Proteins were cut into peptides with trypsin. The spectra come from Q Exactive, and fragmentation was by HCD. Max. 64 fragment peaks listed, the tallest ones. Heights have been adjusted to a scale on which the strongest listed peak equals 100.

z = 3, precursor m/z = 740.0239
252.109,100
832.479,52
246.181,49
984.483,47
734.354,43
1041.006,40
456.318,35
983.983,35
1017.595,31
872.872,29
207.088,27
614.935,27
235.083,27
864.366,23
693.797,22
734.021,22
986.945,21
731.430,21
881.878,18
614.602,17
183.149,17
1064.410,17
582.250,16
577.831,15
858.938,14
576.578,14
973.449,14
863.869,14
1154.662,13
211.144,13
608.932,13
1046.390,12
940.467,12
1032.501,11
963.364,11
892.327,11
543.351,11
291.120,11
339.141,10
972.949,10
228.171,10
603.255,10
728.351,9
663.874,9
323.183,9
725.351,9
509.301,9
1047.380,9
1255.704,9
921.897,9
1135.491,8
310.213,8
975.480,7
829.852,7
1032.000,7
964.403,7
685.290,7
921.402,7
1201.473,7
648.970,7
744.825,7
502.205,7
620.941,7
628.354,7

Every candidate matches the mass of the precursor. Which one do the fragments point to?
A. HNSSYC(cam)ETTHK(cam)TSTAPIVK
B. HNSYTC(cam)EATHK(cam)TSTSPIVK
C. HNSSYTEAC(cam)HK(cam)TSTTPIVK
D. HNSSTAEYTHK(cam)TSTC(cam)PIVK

B. In terms of matched b and y ions, the counts are 9 for A, 27 for B, 9 for C and 9 for D.

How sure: 0.90
Marked peaks:
ion	m/z
PI-CO internal	183.149
PI internal	211.144
y(2)-H2O	228.171
b(2)-NH3	235.083
y(2)	246.181
b(2)	252.109
PIV internal	310.213
HK(cam) internal	323.183
b(3)	339.141
y(4)	456.318
b(4)	502.205
y(9)++	509.301
y(5)	543.351
y(10)++	577.831
b(5)	603.255
y(11)++	628.354
y(12)++	663.874
b(11)-NH3++	685.290
b(11)++	693.797
y(7)	731.430
p-H2O+++	734.021
p-NH3+++	734.354
b(14)-NH3++	829.852
y(8)	832.479
y(15)++	858.938
b(15)-H2O++	872.872
b(15)++	881.878
b(7)	892.327
b(16)-H2O++	921.402
b(16)-NH3++	921.897
y(16)++	940.467
b(8)	963.364
y(17)++	983.983
y(17)++ 13C	984.483
b(17)++	986.945
y(9)	1017.595
y(18)-H2O++	1032.000
y(18)-H2O++ 13C	1032.501
y(18)++	1041.006
b(9)-NH3	1047.380
b(9)	1064.410
y(10)	1154.662
b(10)	1201.473
y(11)	1255.704